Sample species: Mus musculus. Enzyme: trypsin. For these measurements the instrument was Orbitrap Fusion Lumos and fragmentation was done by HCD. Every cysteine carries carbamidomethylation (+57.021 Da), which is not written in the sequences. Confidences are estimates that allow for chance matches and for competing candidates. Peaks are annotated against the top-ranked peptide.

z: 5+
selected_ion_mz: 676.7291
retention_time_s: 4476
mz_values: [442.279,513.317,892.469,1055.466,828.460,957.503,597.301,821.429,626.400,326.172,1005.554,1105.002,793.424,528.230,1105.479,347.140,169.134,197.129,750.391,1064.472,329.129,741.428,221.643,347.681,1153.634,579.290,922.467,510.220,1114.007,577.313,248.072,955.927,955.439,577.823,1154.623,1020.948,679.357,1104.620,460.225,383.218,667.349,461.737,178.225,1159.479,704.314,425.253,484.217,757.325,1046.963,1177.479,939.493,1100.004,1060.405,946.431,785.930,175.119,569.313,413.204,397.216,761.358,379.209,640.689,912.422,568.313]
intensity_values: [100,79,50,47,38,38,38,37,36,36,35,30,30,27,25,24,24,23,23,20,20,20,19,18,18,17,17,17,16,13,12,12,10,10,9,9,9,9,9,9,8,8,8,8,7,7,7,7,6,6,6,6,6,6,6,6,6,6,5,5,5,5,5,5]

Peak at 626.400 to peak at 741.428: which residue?
A residue mass of 115.027, that of aspartate (D), matches the observed gap of 115.028.

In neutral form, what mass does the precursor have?
Using (m/z − 1.00728) × 5, the mass is 3378.609 Da.

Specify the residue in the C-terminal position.
Arginine (R).

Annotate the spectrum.
mz,ion
442.28,y4
513.32,y5
1055.47,b20-H2O++
828.46,y8
957.50,y9
597.30,b6
626.40,y6
326.17,internal PVE
1105.00,b21-H2O++
793.42,b8
528.23,internal PVESD
169.13,internal PV-CO
197.13,internal PV
1064.47,b20++
741.43,y7
221.64,y4++
347.68,b7++
1153.63,y11
579.29,b6-H2O
922.47,b9
1114.01,b21++
577.31,y11++
955.44,b18++
1020.95,b19++
461.74,b9++
425.25,y4-NH3
484.22,b5
939.49,y9-H2O
946.43,b18-H2O++
175.12,y1
413.20,internal PVES
397.22,b8++
568.31,y11-H2O++

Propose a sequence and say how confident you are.
SGTHTLPVEQGDMQGHFSMSVPVESDIAPVAR (99%)

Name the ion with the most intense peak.
The identity of the m/z 442.279 peak is y4: the last 4 residues (PVAR), charge 1+.

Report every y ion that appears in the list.
y1, y4, y5, y6, y7, y8, y9 and y11.